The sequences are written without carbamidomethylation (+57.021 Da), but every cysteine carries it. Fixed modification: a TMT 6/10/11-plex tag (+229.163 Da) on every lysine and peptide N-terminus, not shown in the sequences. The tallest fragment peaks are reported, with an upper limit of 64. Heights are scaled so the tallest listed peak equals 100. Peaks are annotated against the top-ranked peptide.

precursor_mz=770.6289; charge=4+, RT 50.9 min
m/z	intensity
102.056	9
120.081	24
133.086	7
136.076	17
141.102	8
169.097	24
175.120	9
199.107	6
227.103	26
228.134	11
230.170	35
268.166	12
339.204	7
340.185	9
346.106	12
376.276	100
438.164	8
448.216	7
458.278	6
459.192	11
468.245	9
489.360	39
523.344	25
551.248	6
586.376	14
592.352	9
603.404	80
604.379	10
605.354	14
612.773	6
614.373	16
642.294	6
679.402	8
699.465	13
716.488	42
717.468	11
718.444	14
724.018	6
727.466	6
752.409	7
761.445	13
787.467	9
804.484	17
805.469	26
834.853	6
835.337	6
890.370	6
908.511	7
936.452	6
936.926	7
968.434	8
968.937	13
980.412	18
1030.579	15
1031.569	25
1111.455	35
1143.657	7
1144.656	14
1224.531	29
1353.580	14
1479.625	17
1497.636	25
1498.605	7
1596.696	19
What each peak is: cleaved tag 230.170 | b5 805.469 | b7 1031.569 | imm(F) 120.081 | b8 1144.656 | b4 718.444 | b3 605.354 | y18²⁺ iso1 968.937 | imm(E) 102.056 | b5-H2O 787.467 | y1 175.120 | y18²⁺ 968.434 | y4 448.216 | b2 458.278 | y6 642.294 | y8 890.370 | y15²⁺ 834.853
Plausible peptides:
* LN(+0.98)FLSPELPAVAEFSTNETM(+15.99)GHSADR: 0.90
Calculated mass: 3078.4807 Da; Error: +1.9 ppm; Share of listed intensity explained: 22%; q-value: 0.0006; From protein: Trifunctional enzyme subunit beta, mitochondrial (Hadhb, Q60587); Position in protein: 205-230

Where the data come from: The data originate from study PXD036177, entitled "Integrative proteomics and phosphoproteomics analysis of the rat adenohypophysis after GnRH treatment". Sample organism: Rattus norvegicus. Sample conditions: material: adenohypophysis; multiplexed conditions: negative control and GnRH (gonadorelin) treated. Proteolysis was carried out with trypsin. The peptide ions were fragmented by HCD; the mass spectrometer was Q Exactive HF.